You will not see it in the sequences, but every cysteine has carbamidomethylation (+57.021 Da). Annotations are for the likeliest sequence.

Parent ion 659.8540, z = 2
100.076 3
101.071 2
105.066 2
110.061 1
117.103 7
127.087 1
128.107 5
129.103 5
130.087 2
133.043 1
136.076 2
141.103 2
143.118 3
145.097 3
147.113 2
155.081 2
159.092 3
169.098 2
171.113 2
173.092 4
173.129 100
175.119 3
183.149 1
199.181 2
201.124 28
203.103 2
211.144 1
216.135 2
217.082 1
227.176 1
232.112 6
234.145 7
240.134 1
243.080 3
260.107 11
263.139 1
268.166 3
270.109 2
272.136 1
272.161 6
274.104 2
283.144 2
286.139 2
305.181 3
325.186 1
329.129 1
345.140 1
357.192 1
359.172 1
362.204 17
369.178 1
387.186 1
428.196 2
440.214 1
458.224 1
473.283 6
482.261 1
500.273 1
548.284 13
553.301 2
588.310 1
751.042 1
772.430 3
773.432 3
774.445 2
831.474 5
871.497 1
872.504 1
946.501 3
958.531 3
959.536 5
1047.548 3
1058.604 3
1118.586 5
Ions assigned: 147.113 -> y1+ | 234.145 -> y2+ | 305.181 -> y3+ | 362.204 -> y4+ | 548.284 -> y5+ | 774.445 -> y7+ | 831.474 -> y8+ | 946.501 -> y9+ | 1047.548 -> y10+ | 1118.586 -> y11+ | 201.124 -> b2+ | 272.161 -> b3+ | 129.103 -> y1-H2O+ | 130.087 -> y1-NH3+ | 216.135 -> y2-H2O+ | 173.129 -> a2+ | 143.118 -> GL-CO internal | 145.097 -> AT-CO internal | 155.081 -> AT-H2O internal | 171.113 -> GL internal | 173.092 -> AT internal | 199.181 -> LL-CO internal | 217.082 -> TD internal | 227.176 -> LL internal | 274.104 -> TDG internal | 286.139 -> DGL internal | 345.140 -> ATDG internal | 357.192 -> LWG internal | 387.186 -> TDGL internal | 159.092 -> imm(W)
Peptide: SIATDGLLWGASK
Conf.: 0.99
Mods: none
Formula: C59H95N15O19
Calculated mass: 1317.6929 Da
Error: +0.4 ppm
Neutral mass: 1317.693 Da

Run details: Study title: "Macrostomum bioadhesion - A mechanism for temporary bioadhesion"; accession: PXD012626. Source organism: Macrostomum lignano. The peptides result from digestion with trypsin. MS/MS on Q Exactive, fragmentation by HCD.